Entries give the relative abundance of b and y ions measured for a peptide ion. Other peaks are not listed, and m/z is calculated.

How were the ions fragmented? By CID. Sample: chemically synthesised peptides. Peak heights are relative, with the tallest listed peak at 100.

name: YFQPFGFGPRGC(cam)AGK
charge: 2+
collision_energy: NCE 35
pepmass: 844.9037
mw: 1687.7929
peaks:
- {mz: 275.171, height: 1, ann: "y3"}
- {mz: 311.139, height: 6, ann: "b2"}
- {mz: 373.192, height: 1, ann: "y7²⁺"}
- {mz: 435.202, height: 1, ann: "y4"}
- {mz: 439.198, height: 9, ann: "b3"}
- {mz: 475.237, height: 1, ann: "y9²⁺"}
- {mz: 492.223, height: 3, ann: "y5"}
- {mz: 503.748, height: 2, ann: "y10²⁺"}
- {mz: 536.250, height: 1, ann: "b4"}
- {mz: 577.282, height: 3, ann: "y11²⁺"}
- {mz: 599.296, height: 1, ann: "b10²⁺"}
- {mz: 625.809, height: 65, ann: "y12²⁺"}
- {mz: 648.325, height: 1, ann: "y6"}
- {mz: 683.319, height: 4, ann: "b5"}
- {mz: 689.838, height: 7, ann: "y13²⁺"}
- {mz: 707.822, height: 1, ann: "b12²⁺"}
- {mz: 740.340, height: 2, ann: "b6"}
- {mz: 743.340, height: 2, ann: "b13²⁺"}
- {mz: 745.377, height: 8, ann: "y7"}
- {mz: 763.372, height: 11, ann: "y14²⁺"}
- {mz: 771.851, height: 4, ann: "b14²⁺"}
- {mz: 802.399, height: 28, ann: "y8"}
- {mz: 887.409, height: 7, ann: "b7"}
- {mz: 944.430, height: 2, ann: "b8"}
- {mz: 949.467, height: 7, ann: "y9"}
- {mz: 1006.489, height: 19, ann: "y10"}
- {mz: 1041.483, height: 1, ann: "b9"}
- {mz: 1153.557, height: 7, ann: "y11"}
- {mz: 1197.584, height: 4, ann: "b10"}
- {mz: 1250.610, height: 100, ann: "y12"}
- {mz: 1254.605, height: 2, ann: "b11"}
- {mz: 1378.668, height: 3, ann: "y13"}
- {mz: 1414.636, height: 3, ann: "b12"}
- {mz: 1485.673, height: 4, ann: "b13"}
- {mz: 1525.737, height: 1, ann: "y14"}
- {mz: 1542.695, height: 3, ann: "b14"}

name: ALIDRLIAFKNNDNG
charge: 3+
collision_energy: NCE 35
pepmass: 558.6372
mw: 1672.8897
peaks:
- {mz: 185.128, height: 16, ann: "b2"}
- {mz: 190.082, height: 4, ann: "y2"}
- {mz: 285.174, height: 4, ann: "b5²⁺"}
- {mz: 298.213, height: 7, ann: "b3"}
- {mz: 305.109, height: 2, ann: "y3"}
- {mz: 331.149, height: 3, ann: "y6²⁺"}
- {mz: 341.716, height: 11, ann: "b6²⁺"}
- {mz: 398.258, height: 43, ann: "b7²⁺"}
- {mz: 404.683, height: 10, ann: "y7²⁺"}
- {mz: 413.239, height: 7, ann: "b4"}
- {mz: 419.152, height: 29, ann: "y4"}
- {mz: 433.777, height: 28, ann: "b8²⁺"}
- {mz: 440.201, height: 23, ann: "y8²⁺"}
- {mz: 507.311, height: 74, ann: "b9²⁺"}
- {mz: 533.195, height: 20, ann: "y5"}
- {mz: 569.341, height: 5, ann: "b5"}
- {mz: 571.358, height: 6, ann: "b10²⁺"}
- {mz: 628.380, height: 3, ann: "b11²⁺"}
- {mz: 631.336, height: 5, ann: "y11²⁺"}
- {mz: 661.290, height: 10, ann: "y6"}
- {mz: 682.425, height: 27, ann: "b6"}
- {mz: 685.401, height: 16, ann: "b12²⁺"}
- {mz: 742.915, height: 43, ann: "b13²⁺"}
- {mz: 745.392, height: 100, ann: "y13²⁺"}
- {mz: 795.509, height: 15, ann: "b7"}
- {mz: 799.936, height: 19, ann: "b14²⁺"}
- {mz: 808.358, height: 9, ann: "y7"}
- {mz: 866.546, height: 9, ann: "b8"}
- {mz: 879.396, height: 20, ann: "y8"}
- {mz: 1013.614, height: 2, ann: "b9"}

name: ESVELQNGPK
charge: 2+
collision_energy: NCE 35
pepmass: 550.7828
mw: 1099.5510
peaks:
- {mz: 217.082, height: 8, ann: "b2"}
- {mz: 244.166, height: 8, ann: "y2"}
- {mz: 272.148, height: 6, ann: "y5²⁺"}
- {mz: 301.187, height: 18, ann: "y3"}
- {mz: 316.150, height: 4, ann: "b3"}
- {mz: 328.690, height: 1, ann: "y6²⁺"}
- {mz: 393.211, height: 9, ann: "y7²⁺"}
- {mz: 415.230, height: 43, ann: "y4"}
- {mz: 442.745, height: 29, ann: "y8²⁺"}
- {mz: 445.193, height: 11, ann: "b4"}
- {mz: 486.261, height: 13, ann: "y9²⁺"}
- {mz: 543.289, height: 100, ann: "y5"}
- {mz: 558.277, height: 2, ann: "b5"}
- {mz: 656.373, height: 84, ann: "y6"}
- {mz: 686.336, height: 4, ann: "b6"}
- {mz: 785.415, height: 49, ann: "y7"}
- {mz: 800.378, height: 3, ann: "b7"}
- {mz: 857.400, height: 4, ann: "b8"}
- {mz: 884.484, height: 23, ann: "y8"}
- {mz: 954.453, height: 6, ann: "b9"}
- {mz: 971.516, height: 3, ann: "y9"}